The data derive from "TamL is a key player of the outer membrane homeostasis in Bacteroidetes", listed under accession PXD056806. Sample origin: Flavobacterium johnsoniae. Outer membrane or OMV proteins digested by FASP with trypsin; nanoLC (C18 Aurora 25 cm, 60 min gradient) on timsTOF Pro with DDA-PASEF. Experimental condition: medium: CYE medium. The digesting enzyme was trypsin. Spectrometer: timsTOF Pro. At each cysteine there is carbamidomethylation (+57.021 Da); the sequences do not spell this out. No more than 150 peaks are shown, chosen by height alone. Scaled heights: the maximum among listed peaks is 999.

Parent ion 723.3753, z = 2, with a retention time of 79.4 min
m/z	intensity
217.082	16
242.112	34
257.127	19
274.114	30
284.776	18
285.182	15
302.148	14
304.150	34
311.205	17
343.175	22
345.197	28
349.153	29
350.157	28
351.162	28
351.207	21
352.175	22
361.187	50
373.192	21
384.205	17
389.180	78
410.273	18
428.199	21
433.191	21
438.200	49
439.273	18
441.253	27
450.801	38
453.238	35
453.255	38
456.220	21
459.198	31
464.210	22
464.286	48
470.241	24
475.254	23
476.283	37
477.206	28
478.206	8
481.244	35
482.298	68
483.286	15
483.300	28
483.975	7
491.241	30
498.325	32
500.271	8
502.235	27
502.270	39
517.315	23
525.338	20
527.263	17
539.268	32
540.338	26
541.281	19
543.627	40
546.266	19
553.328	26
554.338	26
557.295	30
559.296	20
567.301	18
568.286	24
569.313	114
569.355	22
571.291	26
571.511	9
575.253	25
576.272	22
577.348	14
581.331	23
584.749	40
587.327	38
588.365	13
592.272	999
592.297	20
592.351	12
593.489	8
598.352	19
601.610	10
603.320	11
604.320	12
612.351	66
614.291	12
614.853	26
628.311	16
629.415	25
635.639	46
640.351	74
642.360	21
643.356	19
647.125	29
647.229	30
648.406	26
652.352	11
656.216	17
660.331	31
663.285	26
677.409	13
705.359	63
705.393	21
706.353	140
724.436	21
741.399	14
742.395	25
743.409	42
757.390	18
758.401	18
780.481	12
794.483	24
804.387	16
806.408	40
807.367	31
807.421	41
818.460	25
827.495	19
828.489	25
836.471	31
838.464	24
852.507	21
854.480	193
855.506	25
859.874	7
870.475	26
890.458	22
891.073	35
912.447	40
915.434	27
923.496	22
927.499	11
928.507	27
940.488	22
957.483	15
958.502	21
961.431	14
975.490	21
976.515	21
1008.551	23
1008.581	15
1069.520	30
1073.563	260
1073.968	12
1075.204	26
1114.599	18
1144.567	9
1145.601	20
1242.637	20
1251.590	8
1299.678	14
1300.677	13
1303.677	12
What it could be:
#1 GMLAPGITLPGSFGQ (secure)
Formula: C65H104N16O19S | Theoretical neutral mass: 1444.7384 Da | Matched intensity: 43% | Bond coverage: 9 of 14 | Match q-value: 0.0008 | Observed mass: 1444.736 Da | Cleavage: one end was not made by the enzyme
Peak identities:
| m/z | ion |
|---|---|
| 438.200 | y4+ |
| 592.272 | y6+ +PG |
| 705.359 | y7+ +L |
| 806.408 | y8+ +T |
| 976.515 | y10+ +GI |
| 1073.563 | y11+ +P |
| 302.148 | b3+ +GML |
| 373.192 | b4+ +A |
| 470.241 | b5+ +P |
| 527.263 | b6+ +G |
| 640.351 | b7+ +I |
| 741.399 | b8+ +T |
| 854.480 | b9+ +L |
| 1008.551 | b11+ +PG |
| 1299.678 | b14+ +SFG |
| 477.206 | y5-H2O+ |
| 575.253 | y6-NH3+ |
| 958.502 | y10-H2O+ |
| 836.471 | b9-H2O+ |
| 345.197 | a4+ |
| 612.351 | a7+ |
| 242.112 | int. PGS |
| 349.153 | int. GSFG |
| 389.180 | int. PGSF |
| 482.298 | int. PGITL |
| 478.206 | y5-H2O+ M+1 |
| 483.300 | int. PGITL M+1 |
| 1300.677 | b14+ M+1 |